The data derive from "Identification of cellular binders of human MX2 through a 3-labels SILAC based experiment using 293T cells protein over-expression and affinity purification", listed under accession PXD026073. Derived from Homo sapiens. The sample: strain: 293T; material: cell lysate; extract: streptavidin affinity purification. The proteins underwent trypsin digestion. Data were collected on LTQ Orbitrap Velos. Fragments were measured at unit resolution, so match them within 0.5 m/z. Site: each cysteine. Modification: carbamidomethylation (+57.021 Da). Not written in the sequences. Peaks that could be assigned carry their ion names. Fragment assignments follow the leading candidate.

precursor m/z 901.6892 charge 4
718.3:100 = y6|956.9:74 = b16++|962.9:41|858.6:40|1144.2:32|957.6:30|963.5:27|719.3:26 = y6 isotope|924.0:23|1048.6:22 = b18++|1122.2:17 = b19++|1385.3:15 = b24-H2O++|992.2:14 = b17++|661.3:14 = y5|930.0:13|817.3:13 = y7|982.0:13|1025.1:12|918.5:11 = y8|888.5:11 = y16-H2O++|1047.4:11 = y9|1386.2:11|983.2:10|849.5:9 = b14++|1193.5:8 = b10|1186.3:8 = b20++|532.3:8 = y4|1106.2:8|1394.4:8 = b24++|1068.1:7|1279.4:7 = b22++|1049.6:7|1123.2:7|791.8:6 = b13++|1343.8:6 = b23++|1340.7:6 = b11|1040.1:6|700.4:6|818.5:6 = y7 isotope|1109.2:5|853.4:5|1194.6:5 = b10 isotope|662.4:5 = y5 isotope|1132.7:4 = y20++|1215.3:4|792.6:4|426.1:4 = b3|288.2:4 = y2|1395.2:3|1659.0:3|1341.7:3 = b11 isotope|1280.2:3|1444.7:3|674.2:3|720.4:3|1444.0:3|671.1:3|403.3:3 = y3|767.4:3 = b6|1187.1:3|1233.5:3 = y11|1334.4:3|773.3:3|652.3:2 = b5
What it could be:
1. MFFLIDK(me)VNAFNQDITALM(ox)QGEETVGEEDIR, fair, 65%
2. MFFLID(me)KVNAFNQDITALM(ox)QGEETVGEEDIR, speculative, 15%
The peaks do not settle the modification site.
Measured neutral mass: 3602.728 Da